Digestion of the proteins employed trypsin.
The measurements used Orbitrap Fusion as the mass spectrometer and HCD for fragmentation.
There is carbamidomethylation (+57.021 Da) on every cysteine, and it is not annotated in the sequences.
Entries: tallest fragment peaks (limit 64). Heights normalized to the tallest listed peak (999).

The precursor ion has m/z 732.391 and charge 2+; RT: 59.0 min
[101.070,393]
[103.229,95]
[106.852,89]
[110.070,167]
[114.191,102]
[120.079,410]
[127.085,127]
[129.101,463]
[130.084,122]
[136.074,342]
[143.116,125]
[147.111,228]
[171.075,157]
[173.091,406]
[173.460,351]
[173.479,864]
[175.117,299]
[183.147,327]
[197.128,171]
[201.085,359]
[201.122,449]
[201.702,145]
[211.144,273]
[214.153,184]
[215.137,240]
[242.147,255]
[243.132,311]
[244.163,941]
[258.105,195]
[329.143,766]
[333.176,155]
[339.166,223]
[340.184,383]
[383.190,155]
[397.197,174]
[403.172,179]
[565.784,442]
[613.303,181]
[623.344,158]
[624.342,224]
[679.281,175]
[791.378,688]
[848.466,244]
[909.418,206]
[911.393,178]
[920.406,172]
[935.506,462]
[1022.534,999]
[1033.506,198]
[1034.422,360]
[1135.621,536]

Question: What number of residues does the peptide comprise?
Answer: It contains 13 residues.

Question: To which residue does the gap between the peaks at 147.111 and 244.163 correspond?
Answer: The two peaks differ by 97.052; this matches proline (P), residue mass 97.053.

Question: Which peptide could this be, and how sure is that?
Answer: AEQLSSVQYTLPK
Probability correct: 99%

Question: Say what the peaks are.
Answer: 1022.53 y9; 244.16 y2; 329.14 b3; 1135.62 y10; 129.10 y1-H2O; 935.51 y8; 173.09 a2; 101.07 immonium Q; 201.09 b2; 136.07 immonium Y; 147.11 y1; 623.34 y11-H2O²⁺; 130.08 y1-NH3

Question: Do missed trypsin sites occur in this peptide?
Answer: None were missed.

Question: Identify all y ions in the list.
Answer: y1, y2, y8, y9 and y10.